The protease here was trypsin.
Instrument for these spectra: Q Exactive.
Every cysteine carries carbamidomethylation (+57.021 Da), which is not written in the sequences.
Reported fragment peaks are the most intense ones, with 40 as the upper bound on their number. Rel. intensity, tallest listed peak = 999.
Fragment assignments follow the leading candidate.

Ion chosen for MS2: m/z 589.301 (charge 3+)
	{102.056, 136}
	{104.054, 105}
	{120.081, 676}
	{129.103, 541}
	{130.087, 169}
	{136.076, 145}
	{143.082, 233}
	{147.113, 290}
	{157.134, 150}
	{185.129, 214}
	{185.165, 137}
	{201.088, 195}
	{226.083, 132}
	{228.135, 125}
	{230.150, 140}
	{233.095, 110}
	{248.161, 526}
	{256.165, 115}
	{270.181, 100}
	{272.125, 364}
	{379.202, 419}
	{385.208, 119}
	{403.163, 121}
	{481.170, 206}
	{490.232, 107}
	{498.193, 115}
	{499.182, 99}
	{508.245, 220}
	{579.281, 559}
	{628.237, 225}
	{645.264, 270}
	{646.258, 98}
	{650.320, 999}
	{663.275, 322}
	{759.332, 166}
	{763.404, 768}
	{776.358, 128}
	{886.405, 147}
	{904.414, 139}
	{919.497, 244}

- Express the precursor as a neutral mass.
  (m/z − 1.00728) × 3 = 1764.881 Da.

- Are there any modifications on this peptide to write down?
  No, none.

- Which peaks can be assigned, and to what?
  y_6+ = 650.320, y_7+ = 763.404, immonium F = 120.081, y_5+ = 579.281, y_1-H2O+ = 129.103, y_2+ = 248.161, y_3+ = 379.202, int AAE = 272.125, b_6+ = 663.275, y_1+ = 147.113, b_6-H2O+ = 645.264, y_9+ = 919.497, int AA = 143.082, y_4+ = 508.245, int LA = 185.129, int AE = 201.088, y_1-NH3+ = 130.087, b_7-NH3+ = 759.332, int LA-CO = 157.134, b_9-H2O+ = 886.405, y_2-H2O+ = 230.150, b_9+ = 904.414, immonium E = 102.056, b_2-NH3+ = 226.083, b_7+ = 776.358, int AGV = 228.135, int AAEM = 403.163, int LAAE = 385.208, int LAA = 256.165, b_5-H2O+ = 498.193, int MT = 233.095, y_4-H2O+ = 490.232, immonium M = 104.054, int GVL = 270.181, b_5-NH3+ = 499.182

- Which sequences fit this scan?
  1. QNEGSFLAGVLAAEMTK | confident